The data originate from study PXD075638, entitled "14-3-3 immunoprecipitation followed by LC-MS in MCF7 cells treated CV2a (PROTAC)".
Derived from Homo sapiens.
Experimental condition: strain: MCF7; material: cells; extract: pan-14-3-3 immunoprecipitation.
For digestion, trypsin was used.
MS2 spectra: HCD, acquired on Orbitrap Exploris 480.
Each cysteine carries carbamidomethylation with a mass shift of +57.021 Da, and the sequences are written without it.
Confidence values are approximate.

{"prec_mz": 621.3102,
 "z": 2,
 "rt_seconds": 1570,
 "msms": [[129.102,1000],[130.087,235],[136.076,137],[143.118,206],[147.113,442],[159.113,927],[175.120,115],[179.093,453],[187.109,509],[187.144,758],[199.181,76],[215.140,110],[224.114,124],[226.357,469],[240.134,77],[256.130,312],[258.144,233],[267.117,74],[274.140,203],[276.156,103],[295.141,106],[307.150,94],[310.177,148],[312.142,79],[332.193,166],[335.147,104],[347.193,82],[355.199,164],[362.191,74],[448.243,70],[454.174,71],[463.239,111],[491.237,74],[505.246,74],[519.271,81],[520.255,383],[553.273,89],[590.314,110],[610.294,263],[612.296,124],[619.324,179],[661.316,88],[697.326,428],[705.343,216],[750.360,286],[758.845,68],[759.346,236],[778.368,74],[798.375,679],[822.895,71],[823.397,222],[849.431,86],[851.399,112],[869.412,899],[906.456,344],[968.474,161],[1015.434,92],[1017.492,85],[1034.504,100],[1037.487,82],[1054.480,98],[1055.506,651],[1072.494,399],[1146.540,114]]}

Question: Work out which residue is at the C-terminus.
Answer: It is arginine (R).

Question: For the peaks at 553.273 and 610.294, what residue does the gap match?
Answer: They sit 57.021 apart, and that matches glycine (G) (residue mass 57.021).

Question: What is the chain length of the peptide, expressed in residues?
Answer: A total of 13 residues.

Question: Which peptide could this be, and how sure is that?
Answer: SVSVATSGSGFSR (99%)

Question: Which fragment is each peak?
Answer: [(159.11, "a2+"), (869.41, "y9+"), (798.38, "y8+"), (1055.51, "y11+"), (187.11, "b2+"), (697.33, "y7+"), (256.13, "b3-H2O+"), (610.29, "y6+"), (258.14, "internal SVA"), (274.14, "b3+"), (355.20, "b4-H2O+"), (968.47, "y10+"), (175.12, "y1+"), (851.40, "y9-H2O+"), (553.27, "y5+"), (240.13, "internal SVA-H2O")]